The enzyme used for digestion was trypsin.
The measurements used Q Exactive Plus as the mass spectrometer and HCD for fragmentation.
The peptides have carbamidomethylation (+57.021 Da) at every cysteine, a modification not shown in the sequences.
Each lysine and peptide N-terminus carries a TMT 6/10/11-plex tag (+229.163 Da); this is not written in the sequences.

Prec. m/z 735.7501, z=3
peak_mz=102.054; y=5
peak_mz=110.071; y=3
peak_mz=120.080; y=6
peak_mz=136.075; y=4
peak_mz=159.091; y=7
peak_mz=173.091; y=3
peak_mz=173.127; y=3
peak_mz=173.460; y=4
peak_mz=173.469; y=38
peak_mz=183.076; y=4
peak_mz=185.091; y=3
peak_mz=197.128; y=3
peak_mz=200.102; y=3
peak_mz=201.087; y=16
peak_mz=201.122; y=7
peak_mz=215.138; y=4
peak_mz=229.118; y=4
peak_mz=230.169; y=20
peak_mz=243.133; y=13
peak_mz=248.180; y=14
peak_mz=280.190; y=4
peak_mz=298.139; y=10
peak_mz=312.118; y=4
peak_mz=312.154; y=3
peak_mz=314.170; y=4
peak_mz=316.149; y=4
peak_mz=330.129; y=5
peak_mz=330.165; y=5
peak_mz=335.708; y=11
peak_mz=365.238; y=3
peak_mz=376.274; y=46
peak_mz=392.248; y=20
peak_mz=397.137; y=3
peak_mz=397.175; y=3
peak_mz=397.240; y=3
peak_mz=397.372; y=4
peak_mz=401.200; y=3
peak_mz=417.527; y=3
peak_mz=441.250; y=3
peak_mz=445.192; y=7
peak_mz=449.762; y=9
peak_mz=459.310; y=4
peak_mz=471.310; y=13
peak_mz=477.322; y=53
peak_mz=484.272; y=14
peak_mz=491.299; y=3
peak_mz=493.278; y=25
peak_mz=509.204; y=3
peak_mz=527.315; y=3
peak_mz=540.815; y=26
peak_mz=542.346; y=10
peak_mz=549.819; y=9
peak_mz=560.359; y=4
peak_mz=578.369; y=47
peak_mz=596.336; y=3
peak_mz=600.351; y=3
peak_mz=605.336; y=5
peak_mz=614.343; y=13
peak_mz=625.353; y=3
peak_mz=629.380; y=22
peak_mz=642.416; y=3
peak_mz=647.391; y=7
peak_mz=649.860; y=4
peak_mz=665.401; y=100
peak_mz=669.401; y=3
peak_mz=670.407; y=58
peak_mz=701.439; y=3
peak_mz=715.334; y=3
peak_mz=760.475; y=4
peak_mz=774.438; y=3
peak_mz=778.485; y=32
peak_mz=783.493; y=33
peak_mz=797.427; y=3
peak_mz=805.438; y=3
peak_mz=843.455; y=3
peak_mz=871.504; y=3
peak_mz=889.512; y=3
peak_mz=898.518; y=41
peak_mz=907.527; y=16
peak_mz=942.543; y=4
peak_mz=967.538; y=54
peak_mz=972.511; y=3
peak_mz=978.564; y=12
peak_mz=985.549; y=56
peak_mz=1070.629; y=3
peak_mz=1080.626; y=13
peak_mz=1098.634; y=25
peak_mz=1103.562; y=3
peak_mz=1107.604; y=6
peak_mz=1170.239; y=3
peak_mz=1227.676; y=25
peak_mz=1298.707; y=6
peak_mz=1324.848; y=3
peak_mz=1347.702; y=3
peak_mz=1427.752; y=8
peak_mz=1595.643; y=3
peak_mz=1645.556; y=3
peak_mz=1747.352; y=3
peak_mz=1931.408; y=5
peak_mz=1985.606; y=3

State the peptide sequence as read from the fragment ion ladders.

Precursor m/z 735.7501 at 3+ works out to 2204.228 Da neutral mass.

From the C-terminus, the y series, with water plus one proton (19.018) as its origin:
y1 376.274: +357.256 = K(+229.16)
y2 477.322: +101.048 = T
y3 578.369: +101.047 = T
y4 665.401: +87.032 = S
y5 778.485: +113.084 = L/I
y6 907.527: +129.042 = E
y7 978.564: +71.037 = A
y8 1107.604: +129.040 = E
The last y ion falls 1097.63 short of MH+, which corresponds to residues not identified by this step

In the b series, reading runs from the N-terminus and begins at a proton (1.007):
b2 471.310: +470.303 = possibly L/I + Q, after taking off the terminal +229.16 (order not shown)
b3 542.346: +71.036 = A
b4 670.407: +128.061 = Q
b5 783.493: +113.086 = L/I
b6 898.518: +115.025 = D
b7 985.549: +87.031 = S
b8 1098.634: +113.085 = L/I
b9 1227.676: +129.042 = E
b10 1298.707: +71.031 = A
b11 1427.752: +129.045 = E

These singly charged ions give only part of the sequence: [gap 470.303]AQLDSLEAELSTTK. L is written for L/I.

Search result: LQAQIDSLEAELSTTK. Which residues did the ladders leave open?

470.303 = (tmt)-LQ (calculated 470.306)
Peptide mass: 2204.231 Da (calculated).

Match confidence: confident
Fragment ions:
immonium E: 102.05
EA-CO internal: 173.09
SL-CO internal: 173.13
EA-H2O internal: 183.08
QA internal: 200.10
EA internal: 201.09
SL internal: 201.12
LE-CO internal: 215.14
ID internal: 229.12
cleaved tag: 230.17
LE internal: 243.13
IDS-H2O internal: 298.14
EAE-H2O internal: 312.12
SLE-H2O internal: 312.15
LEA internal: 314.17
IDS internal: 316.15
EAE internal: 330.13
SLE internal: 330.17
y1: 376.27
SLEA internal: 401.20
DSLE internal: 445.19
y2-H2O: 459.31
b2: 471.31
y2: 477.32
b3: 542.35
y3-H2O: 560.36
y3: 578.37
a4: 642.42
y4-H2O: 647.39
y4: 665.40
b4: 670.41
y5-H2O: 760.48
y5: 778.49
b5: 783.49
y6-H2O: 889.51
b6: 898.52
y6: 907.53
b7-H2O: 967.54
y7: 978.56
b7: 985.55
b8-H2O: 1080.63
b8: 1098.63
y8: 1107.60
b9: 1227.68
b10: 1298.71
b11: 1427.75